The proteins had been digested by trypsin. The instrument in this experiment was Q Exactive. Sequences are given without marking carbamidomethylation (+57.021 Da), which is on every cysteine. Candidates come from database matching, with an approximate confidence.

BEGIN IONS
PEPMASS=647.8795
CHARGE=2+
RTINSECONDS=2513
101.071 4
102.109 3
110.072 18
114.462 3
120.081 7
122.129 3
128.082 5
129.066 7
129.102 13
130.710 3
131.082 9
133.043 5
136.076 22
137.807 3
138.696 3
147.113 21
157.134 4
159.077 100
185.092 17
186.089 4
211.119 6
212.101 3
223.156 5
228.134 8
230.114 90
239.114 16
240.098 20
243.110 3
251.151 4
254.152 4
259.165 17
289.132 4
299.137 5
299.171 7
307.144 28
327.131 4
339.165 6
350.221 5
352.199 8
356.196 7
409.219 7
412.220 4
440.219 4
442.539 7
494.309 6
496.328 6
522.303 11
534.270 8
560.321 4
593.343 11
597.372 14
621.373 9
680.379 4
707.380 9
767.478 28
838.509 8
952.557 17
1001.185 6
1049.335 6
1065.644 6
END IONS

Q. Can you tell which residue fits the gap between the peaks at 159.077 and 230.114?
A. Observed difference: 71.037. Matching residue: alanine (A). Residue mass: 71.037.

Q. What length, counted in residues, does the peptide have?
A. 13 residues in total.

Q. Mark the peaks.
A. y1 at 147.11 | y4 at 496.33 | y5 at 597.37 | y7 at 767.48 | y8 at 838.51 | y9 at 952.56 | y10 at 1065.64 | b2 at 159.08 | b3 at 230.11 | y1-H2O at 129.10 | b3-H2O at 212.10 | b5-NH3 at 440.22 | b8-H2O at 680.38 | a2 at 131.08 | int. GA-CO at 101.07 | int. GA at 129.07 | int. NA at 186.09 | int. TH-CO at 211.12 | int. HL-CO at 223.16 | int. LN at 228.13 | int. TH at 239.11 | int. NAG at 243.11 | int. HL at 251.15 | int. ALN at 299.17 | int. HLV at 350.22 | int. ITH at 352.20 | int. GALN at 356.20 | int. GITH at 409.22 | immonium H at 110.07

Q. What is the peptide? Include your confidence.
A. {"TGALNAGITHLVK": "very high, 99%"}

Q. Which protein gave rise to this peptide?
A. C4-dicarboxylate anaerobic carrier (HMPREF9195_01153, A0AA87NS42, Treponema medium), residues 73 to 85.

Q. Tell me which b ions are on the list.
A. b2 and b3.

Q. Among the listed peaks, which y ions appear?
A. y1, y4, y5, y7, y8, y9 and y10.

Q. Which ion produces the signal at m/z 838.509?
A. At m/z 838.509 the ion is y8, which denotes the last 8 residues (AGITHLVK), charge 1+.